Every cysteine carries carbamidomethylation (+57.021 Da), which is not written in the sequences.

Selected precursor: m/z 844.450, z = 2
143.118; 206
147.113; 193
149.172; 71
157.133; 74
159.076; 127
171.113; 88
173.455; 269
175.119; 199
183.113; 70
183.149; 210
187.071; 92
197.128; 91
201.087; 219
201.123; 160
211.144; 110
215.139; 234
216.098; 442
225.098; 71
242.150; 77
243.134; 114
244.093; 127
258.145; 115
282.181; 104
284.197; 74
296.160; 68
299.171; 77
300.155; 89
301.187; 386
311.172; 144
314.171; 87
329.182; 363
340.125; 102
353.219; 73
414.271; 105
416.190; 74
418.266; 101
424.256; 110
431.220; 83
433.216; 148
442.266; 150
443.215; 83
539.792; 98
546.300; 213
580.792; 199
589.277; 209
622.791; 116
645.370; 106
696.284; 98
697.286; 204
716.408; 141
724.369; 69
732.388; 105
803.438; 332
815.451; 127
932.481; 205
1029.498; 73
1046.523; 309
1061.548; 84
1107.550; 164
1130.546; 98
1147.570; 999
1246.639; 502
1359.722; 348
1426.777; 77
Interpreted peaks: 1147.570 -> y11, 1246.639 -> y12, 216.098 -> b3, 301.187 -> a4, 329.182 -> b4, 1359.722 -> y13, 803.438 -> y8, 1046.523 -> y10, 546.300 -> y5, 143.118 -> internal-GI-CO, 932.481 -> y9, 175.119 -> y1, 201.123 -> internal-VT, 442.266 -> b5, 433.216 -> y4, 311.172 -> b4-H2O, 716.408 -> y7, 244.093 -> internal-NE, 159.076 -> b2, 258.145 -> internal-SAV, 424.256 -> b5-H2O, 645.370 -> y6, 414.271 -> a5, 1130.546 -> y11-NH3, 171.113 -> internal-GI, 242.150 -> internal-AGI, 284.197 -> internal-GIL, 416.190 -> y4-NH3, 1029.498 -> y10-NH3, 183.113 -> internal-VT-H2O
Candidate: SAGILVTNESAVINSGR
Posterior probability: 99%
PTMs: none
Monoisotopic mass: 1686.8901 Da
Backbone bonds with an ion: 13 of 16
From protein: Outer membrane autotransporter barrel domain protein (HMPREF0397_0489, D5RBA4)
Taxon: Fusobacterium nucleatum
Order taken from the database: S1-A2, N14-G16

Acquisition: The sample was sourced from Fusobacterium nucleatum subsp. nucleatum ATCC 23726. Protease: trypsin. Tandem mass spectra were obtained on Orbitrap Fusion by means of HCD fragmentation.